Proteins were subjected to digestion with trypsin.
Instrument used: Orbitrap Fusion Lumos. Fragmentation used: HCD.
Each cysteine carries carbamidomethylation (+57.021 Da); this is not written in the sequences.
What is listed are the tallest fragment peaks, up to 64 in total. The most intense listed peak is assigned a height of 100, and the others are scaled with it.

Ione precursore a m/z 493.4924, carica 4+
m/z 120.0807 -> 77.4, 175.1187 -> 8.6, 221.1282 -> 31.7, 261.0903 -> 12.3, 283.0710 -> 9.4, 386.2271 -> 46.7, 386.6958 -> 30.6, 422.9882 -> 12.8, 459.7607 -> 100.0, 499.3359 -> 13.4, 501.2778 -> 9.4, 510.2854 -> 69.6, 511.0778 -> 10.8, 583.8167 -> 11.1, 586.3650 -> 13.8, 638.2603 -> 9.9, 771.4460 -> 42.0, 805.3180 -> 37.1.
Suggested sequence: KEESEDSFTFGQSPVKR, 90%
Error: +1.2 ppm
Backbone bonds with an ion: 7 of 16
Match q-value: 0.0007
Observed mass: 1969.940 Da
Stretches of unproven order: K1-S7, G11-Q12, P14-K16
Fragment matches:
120.08 imm. F
175.12 y1
386.23 y7++
459.76 y8++
499.34 y4
501.28 y9-H2O++
510.29 y9++
583.82 y10++
586.37 y5
771.45 y7
805.32 b7